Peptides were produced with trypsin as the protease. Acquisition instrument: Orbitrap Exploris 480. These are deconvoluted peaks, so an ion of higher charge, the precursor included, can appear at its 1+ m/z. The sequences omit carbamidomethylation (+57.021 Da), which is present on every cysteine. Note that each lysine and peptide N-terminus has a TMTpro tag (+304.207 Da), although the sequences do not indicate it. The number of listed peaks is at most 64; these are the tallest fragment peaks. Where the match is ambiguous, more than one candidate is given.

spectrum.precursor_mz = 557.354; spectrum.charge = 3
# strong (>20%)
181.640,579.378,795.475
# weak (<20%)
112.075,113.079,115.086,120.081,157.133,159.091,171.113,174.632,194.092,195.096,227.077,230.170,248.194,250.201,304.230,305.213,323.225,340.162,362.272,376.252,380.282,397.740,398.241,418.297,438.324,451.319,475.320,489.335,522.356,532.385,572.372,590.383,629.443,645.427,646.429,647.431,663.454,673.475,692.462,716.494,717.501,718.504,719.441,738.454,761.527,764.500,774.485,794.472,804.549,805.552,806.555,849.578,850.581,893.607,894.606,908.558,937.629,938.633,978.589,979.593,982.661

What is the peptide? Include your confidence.
AITFGLAIGAK (prob. 99%)

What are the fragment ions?
120.081: F immonium, 305.213: intact tag, 376.252: b1, 451.319: y1, 489.335: b2, 522.356: y2, 572.372: b3-H2O, 579.378: y3, 590.383: b3, 692.462: y4, 719.441: b4-H2O, 794.472: b5, 978.589: b7